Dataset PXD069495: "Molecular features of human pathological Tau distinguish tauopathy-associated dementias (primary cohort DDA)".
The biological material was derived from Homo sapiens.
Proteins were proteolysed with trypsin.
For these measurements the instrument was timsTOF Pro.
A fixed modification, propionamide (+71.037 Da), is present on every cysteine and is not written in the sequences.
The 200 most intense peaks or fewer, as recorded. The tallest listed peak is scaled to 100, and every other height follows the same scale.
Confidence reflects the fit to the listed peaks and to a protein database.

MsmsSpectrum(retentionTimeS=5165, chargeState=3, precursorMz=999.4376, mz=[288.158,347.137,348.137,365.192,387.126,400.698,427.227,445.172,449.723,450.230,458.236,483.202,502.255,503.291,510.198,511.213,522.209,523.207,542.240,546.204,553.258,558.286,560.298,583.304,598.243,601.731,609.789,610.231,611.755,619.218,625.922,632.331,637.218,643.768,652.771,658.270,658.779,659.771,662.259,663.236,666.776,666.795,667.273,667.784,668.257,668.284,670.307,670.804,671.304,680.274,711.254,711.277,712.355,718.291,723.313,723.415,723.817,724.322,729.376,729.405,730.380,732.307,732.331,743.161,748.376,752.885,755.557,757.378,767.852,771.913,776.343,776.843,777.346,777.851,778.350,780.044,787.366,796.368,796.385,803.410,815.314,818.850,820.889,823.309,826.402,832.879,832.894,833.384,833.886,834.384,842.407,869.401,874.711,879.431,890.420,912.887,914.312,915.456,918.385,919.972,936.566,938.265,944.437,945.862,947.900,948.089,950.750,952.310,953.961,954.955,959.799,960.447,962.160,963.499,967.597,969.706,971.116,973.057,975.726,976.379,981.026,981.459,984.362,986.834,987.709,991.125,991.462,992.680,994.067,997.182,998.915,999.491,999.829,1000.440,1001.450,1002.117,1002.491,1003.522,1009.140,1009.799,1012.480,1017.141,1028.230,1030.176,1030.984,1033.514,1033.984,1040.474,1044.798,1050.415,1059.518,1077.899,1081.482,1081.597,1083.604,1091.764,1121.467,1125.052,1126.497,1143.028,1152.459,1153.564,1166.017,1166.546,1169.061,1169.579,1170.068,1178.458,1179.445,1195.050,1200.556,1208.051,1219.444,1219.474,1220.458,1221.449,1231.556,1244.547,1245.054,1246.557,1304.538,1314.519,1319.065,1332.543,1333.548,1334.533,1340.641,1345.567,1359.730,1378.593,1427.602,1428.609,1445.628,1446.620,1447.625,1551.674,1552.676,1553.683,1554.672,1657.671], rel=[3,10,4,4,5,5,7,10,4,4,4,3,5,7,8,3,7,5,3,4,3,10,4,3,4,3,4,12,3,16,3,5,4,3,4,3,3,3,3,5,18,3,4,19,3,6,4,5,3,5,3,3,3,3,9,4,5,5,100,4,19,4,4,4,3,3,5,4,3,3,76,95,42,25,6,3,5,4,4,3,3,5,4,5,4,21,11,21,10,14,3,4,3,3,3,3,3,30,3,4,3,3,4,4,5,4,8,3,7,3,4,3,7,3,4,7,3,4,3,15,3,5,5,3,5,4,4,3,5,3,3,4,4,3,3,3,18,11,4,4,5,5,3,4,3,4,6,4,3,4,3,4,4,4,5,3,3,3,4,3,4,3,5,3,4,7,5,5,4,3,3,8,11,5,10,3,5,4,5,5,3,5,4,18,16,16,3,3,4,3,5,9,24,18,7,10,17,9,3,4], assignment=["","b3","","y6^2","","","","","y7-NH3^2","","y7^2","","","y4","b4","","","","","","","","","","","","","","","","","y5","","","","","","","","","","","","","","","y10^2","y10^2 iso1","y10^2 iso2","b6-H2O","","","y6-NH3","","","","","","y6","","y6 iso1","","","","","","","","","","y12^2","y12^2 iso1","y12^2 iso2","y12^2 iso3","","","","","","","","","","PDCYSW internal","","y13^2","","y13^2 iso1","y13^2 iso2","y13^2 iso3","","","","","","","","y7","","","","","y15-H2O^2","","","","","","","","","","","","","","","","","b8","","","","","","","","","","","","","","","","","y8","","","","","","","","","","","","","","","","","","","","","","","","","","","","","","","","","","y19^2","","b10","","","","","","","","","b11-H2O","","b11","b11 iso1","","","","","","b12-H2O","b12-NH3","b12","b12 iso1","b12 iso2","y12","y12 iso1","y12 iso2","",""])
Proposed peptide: SQMYSTDYDQILPDCYSWPEEVQK (99%)
Intensity explained: 49%
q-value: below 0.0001
Protein match: NADP-dependent malic enzyme (ME1, P48163)
Position in protein: 542-565
Organism: Homo sapiens